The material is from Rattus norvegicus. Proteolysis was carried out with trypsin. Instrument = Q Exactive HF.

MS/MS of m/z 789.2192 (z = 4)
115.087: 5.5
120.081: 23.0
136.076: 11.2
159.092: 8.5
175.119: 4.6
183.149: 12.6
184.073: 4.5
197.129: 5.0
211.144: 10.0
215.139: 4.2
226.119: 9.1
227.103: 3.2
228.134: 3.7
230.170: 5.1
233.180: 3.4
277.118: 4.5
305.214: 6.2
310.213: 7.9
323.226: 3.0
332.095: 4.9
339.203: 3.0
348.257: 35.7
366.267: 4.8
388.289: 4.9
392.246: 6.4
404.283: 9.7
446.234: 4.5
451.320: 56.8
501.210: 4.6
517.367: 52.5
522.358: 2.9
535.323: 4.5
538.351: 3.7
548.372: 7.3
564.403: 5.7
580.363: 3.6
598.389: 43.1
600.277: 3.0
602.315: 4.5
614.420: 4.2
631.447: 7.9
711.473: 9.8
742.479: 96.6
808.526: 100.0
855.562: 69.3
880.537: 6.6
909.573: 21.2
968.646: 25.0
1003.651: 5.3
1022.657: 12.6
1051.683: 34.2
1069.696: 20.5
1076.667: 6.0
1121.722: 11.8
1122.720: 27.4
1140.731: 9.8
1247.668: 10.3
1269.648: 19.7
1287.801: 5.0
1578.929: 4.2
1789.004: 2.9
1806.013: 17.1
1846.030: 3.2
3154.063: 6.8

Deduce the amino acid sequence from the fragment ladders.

A neutral mass of 3152.848 Da follows from the precursor at m/z 789.2192 with charge 4+.

y series from the C-terminal end, starting value H2O + H+ (19.018):
y1 451.320: +432.302 = K(+304.21)
y2 598.389: +147.069 = F
y3 711.473: +113.084 = L/I
y4 808.526: +97.053 = P
y5 909.573: +101.047 = T
y6 1022.657: +113.084 = L/I
y7 1121.722: +99.065 = V
Taking the last y ion from MH+ leaves 2032.13 = a stretch that the mass alone does not identify

b ladder, read from the N-terminal end, beginning with a proton (1.007):
b1 404.283: +403.276 = V with the terminal +304.21
b2 517.367: +113.084 = L/I
b3 614.420: +97.053 = P
b4 742.479: +128.059 = Q
b5 855.562: +113.083 = L/I
b6 968.646: +113.084 = L/I
b7 1069.696: +101.050 = T
b8 1140.731: +71.035 = A
b9 1287.801: +147.070 = F
b(n) 1806.013: +518.212 = a stretch that the mass alone does not identify

Across the two ladders, b 1806.013 to the complement of y 1121.722: 227.13 = a mass that would fit A + R, or L/I + N, or Q + V

Combined: (+304.21)-VLPQLLTAF[518.212][227.13]VLTPLFK(+304.21). These steps give only the mass of each gap. Any L could be I.

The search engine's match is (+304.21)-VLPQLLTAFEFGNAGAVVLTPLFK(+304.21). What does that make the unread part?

518.212: EFGNA, 518.213 by calculation
227.13: GAV, 227.127 by calculation
The whole peptide comes to 3152.850 Da, against 3152.848 measured.

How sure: firm
What each peak is: 120.081: imm(F), 183.149: int LP-CO, 197.129: int LT-H2O, 211.144: int LP, 215.139: int LT, 226.119: int PQ, 228.134: int GAV, 277.118: int FE, 305.214: cleaved tag, 339.203: int LPQ, 404.283: b1+, 451.320: y1+, 517.367: b2+, 598.389: y2+, 614.420: b3+, 711.473: y3+, 742.479: b4+, 808.526: y4+, 855.562: b5+, 909.573: y5+, 968.646: b6+, 1022.657: y6+, 1051.683: b7-H2O+, 1069.696: b7+, 1121.722: y7+, 1122.720: b8-H2O+, 1140.731: b8+, 1287.801: b9+, 1806.013: b14+